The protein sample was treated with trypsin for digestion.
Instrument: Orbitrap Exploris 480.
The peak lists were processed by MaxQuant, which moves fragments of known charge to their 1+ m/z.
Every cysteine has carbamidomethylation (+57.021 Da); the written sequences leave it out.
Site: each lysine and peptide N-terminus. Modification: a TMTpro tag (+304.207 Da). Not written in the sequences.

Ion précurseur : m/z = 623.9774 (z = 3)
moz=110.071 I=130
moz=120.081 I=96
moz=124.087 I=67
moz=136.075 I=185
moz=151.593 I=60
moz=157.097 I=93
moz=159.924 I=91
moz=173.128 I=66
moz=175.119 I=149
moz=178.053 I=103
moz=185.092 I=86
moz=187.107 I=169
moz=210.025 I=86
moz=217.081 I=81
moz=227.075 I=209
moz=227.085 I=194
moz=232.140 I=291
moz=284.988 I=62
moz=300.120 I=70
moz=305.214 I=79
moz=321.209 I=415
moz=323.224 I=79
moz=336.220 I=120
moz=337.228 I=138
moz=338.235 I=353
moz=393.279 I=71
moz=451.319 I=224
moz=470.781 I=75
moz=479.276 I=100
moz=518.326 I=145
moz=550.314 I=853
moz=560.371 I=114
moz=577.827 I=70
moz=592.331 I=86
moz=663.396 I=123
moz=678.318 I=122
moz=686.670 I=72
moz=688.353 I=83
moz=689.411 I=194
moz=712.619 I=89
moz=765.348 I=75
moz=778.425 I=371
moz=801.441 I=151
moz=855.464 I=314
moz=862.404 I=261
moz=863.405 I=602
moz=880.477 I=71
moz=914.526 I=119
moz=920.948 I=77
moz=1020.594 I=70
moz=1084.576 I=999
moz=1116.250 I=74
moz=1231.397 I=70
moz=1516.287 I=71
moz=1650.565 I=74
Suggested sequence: SSAIDTEPSFSPDGR
Confidence: almost certain
Mods: only the fixed ones
Matched intensity: 28%
Backbone bonds with an ion: 9 of 14
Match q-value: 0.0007
Precursor neutral mass: 1868.910 Da
What each peak is: y1 175.119 | y2 232.140 | y6 678.318 | y7 765.348 | y8 862.404 | b2 479.276 | b3 550.314 | b4 663.396 | b5 778.425 | internal SPD 300.120 | immonium F 120.081 | tag ion 305.214